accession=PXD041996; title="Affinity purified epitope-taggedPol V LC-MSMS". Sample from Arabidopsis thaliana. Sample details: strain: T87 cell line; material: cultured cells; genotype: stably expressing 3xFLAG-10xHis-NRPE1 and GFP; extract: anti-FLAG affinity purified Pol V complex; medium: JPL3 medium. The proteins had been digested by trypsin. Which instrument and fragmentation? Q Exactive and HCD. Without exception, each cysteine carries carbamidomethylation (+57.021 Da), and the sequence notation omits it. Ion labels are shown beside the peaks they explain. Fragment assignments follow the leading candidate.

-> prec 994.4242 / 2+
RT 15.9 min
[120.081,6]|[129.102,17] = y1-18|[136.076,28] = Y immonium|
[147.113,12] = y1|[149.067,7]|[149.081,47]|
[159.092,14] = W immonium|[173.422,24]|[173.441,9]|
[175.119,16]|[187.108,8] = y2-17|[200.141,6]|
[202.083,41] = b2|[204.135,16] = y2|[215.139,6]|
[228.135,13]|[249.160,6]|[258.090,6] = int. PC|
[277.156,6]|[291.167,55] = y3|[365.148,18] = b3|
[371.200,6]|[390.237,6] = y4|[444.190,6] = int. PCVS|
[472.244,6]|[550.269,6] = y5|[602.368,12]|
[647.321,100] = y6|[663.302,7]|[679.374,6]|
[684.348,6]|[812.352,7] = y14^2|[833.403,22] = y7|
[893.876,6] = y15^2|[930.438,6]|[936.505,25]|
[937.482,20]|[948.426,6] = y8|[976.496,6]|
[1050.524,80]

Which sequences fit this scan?
1. SNYCDASNKDWPCVSGK, 99%

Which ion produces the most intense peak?
m/z 647.321 is due to y6, that is, the last 6 residues (PCVSGK), charge 1+.

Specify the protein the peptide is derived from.
Glycoside hydrolase family 19 catalytic domain-containing protein (At4g01700, A0A654FL20), residues 130 to 146 (other genes whose proteins hold it: 2).